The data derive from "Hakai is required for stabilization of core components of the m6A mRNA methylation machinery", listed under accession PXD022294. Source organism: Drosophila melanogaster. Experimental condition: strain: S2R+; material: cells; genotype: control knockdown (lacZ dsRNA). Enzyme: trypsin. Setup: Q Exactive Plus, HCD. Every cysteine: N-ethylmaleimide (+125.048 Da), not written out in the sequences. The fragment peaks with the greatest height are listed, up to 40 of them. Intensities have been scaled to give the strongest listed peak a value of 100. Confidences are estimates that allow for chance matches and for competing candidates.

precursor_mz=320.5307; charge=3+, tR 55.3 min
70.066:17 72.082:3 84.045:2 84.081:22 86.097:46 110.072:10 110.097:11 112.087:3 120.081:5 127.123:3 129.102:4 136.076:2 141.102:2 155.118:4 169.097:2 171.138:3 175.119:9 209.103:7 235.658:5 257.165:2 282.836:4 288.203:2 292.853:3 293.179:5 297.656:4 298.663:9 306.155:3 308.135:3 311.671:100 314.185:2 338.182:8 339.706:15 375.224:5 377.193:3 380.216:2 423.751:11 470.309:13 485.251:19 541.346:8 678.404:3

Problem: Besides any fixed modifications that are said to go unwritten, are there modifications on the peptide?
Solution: Modifications to report: none.

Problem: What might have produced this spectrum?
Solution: LPAHAPVVR
Certainty: almost certain

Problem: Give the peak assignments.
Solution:
* 70.066 = imm(P)
* 72.082 = imm(V)
* 86.097 = imm(L/I)
* 110.072 = imm(H)
* 112.087 = imm(R-NH3)
* 175.119 = y1
* 235.658 = y4^2
* 282.836 = y8^3
* 306.155 = int. PAH
* 339.706 = y6^2
* 375.224 = y7^2
* 377.193 = int. PAHA
* 423.751 = y8^2
* 470.309 = y4
* 541.346 = y5
* 678.404 = y6